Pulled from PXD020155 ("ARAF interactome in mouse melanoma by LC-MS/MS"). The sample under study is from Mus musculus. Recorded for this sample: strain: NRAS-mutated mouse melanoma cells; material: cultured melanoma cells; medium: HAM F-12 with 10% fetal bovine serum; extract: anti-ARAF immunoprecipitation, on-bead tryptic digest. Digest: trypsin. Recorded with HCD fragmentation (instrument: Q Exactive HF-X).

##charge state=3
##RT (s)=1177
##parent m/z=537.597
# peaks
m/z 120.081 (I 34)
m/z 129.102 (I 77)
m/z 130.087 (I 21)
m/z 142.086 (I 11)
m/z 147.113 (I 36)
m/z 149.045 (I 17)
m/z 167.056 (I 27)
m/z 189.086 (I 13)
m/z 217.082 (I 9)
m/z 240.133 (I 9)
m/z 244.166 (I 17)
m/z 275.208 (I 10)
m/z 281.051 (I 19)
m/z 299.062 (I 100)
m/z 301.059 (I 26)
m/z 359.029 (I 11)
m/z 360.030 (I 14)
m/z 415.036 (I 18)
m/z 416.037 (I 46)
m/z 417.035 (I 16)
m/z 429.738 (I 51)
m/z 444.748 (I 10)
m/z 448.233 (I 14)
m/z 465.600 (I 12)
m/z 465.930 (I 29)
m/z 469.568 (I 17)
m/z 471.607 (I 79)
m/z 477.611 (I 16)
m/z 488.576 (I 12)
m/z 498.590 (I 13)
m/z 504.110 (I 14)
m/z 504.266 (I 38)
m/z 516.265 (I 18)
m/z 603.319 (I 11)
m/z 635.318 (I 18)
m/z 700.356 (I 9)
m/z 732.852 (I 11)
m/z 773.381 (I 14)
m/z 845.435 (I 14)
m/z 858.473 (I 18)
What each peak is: 129.102 -> y1-H2O; 147.113 -> y1; 120.081 -> imm(F); 130.087 -> y1-NH3; 635.318 -> y10^2+; 516.265 -> y4-NH3; 469.568 -> y11^3+; 845.435 -> y7-CH4SO; 488.576 -> y12^3+; 603.319 -> y10-CH4SO^2+; 732.852 -> b12^2+; 275.208 -> y2
Rank 1: FGHGRFQTM(ox)EEKK (0.90)
Modifications: oxidation on M9
Elemental formula: C70H107N21O21S
Theoretical neutral mass: 1609.7671 Da
Explained intensity: 29%
Bond coverage: 5 of 12
Organism: Mus musculus
Precursor neutral mass: 1609.769 Da